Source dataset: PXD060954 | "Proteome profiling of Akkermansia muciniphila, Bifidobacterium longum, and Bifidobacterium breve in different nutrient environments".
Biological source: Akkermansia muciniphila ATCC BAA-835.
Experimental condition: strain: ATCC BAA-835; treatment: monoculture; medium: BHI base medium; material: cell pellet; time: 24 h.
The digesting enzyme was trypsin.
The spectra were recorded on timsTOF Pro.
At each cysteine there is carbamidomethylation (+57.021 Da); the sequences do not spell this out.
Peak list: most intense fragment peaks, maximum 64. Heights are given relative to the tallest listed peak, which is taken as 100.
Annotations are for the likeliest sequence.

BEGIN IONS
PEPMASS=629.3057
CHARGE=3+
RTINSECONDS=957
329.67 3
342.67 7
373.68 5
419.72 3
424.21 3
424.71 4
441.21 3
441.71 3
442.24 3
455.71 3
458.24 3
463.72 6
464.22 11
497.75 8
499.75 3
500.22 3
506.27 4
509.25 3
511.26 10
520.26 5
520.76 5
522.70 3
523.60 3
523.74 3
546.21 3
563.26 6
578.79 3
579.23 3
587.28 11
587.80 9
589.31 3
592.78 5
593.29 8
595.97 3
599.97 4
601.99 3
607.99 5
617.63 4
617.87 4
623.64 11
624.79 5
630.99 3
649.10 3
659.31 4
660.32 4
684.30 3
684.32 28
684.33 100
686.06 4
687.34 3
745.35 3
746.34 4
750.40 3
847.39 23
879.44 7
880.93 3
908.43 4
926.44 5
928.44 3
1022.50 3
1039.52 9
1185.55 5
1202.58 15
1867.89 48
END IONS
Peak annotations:
329.67  b6-H2O++
342.67  y6++
373.68  b7-NH3++
424.21  y7++
441.21  y4-NH3+
458.24  y4+
463.72  b8++
511.26  b9-H2O++
520.26  b9++
520.76  b9++ M+1
563.26  b5+
587.28  y5+
592.78  b10-H2O++
623.64  parent-NH3+++
659.31  b6-NH3+
684.33  y6+
745.35  b7-H2O+
746.34  b7-NH3+
847.39  y7+
879.44  y15++
908.43  b8-H2O+
926.44  b8+
1022.50  b9-NH3+
1039.52  b9+
1185.55  b10-NH3+
1202.58  b10+
Best match: QEAPHLSYLYPEEPGR, 90%
Molecular formula: C85H124N22O27
Bonds covered: 7 of 15
Protein match: Glycosyltransferase family 1 protein (Amuc_2085, B2UPL6)
Location: 179-194
Species: Akkermansia muciniphila
Stretches of unproven order: E2-H5, L6-Y8, E13-R16